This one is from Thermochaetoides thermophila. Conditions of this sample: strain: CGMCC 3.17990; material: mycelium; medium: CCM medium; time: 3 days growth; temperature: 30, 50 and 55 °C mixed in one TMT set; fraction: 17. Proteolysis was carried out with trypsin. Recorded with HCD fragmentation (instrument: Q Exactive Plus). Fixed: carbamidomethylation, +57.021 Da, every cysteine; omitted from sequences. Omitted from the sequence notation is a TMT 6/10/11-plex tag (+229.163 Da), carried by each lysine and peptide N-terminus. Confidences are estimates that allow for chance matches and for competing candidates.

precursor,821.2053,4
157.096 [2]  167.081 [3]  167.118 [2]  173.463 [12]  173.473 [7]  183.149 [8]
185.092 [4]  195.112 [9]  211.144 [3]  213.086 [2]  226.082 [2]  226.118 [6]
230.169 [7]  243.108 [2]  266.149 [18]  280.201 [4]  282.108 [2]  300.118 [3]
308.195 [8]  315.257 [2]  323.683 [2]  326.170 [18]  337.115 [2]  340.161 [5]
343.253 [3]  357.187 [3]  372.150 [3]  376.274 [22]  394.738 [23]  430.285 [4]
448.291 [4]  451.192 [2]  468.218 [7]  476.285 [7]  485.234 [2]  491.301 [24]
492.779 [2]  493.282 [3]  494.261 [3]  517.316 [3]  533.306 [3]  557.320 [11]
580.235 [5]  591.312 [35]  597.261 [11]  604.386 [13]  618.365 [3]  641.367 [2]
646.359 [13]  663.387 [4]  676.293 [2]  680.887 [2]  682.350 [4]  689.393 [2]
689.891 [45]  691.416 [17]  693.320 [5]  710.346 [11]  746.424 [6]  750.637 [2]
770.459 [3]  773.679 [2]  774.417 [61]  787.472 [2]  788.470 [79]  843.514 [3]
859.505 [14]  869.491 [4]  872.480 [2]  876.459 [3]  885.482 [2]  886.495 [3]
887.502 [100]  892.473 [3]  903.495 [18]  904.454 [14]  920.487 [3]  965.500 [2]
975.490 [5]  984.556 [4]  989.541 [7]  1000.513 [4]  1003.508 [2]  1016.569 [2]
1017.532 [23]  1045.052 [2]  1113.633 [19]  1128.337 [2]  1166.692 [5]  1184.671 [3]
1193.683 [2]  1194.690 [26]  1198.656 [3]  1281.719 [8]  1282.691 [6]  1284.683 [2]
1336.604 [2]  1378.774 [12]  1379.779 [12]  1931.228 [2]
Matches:
1. ISSEQLPPLPQNQELPPAPIDPSIDK (prob. 99%)
PTMs: only the fixed ones | Mass error: -1.2 ppm | Explained intensity: 82% | Bond coverage: 18 of 25 | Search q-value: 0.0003 | Protein match: Inorganic pyrophosphatase (CTHT_0054290, G0SBP3) | Protein's organism: Chaetomium thermophilum | Residues whose order the peaks leave open: P8-L9, P10-L15, P19-I20
Interpreted peaks:
- internal PS-CO, 157.10
- internal PS-H2O, 167.08
- internal PP-CO, 167.12
- internal LP-CO, 183.15
- internal PS, 185.09
- internal PP, 195.11
- internal LP, 211.14
- internal DP, 213.09
- internal PQ, 226.12
- intact tag, 230.17
- internal QN, 243.11
- internal PPA, 266.15
- internal DPS-H2O, 282.11
- internal DPS, 300.12
- internal LPP, 308.20
- a1, 315.26
- internal PID, 326.17
- internal PQN, 340.16
- b1, 343.25
- internal NQE, 372.15
- y1, 376.27
- y5^2, 394.74
- b2, 430.29
- internal PQNQ, 468.22
- internal PPAPI, 476.29
- internal NQEL, 485.23
- y2, 491.30
- internal PAPID, 494.26
- b3, 517.32
- internal PPLPQ, 533.31
- y8^2, 557.32
- internal PPAPID, 591.31
- internal PQNQE, 597.26
- y3, 604.39
- a4, 618.37
- y10^2, 641.37
- b4, 646.36
- y11-H2O^2, 680.89
- y11^2, 689.89
- y4, 691.42
- internal PQNQEL, 710.35
- a5, 746.42
- y5-H2O, 770.46
- b5, 774.42
- y5, 788.47
- a6, 859.51
- b6-H2O, 869.49
- y6-H2O, 885.48
- b6, 887.50
- y6, 903.50
- b7, 984.56
- y8, 1113.63
- a9, 1166.69
- y9, 1184.67
- b9, 1194.69
- y10, 1281.72
- y11, 1378.77
- y11+i, 1379.78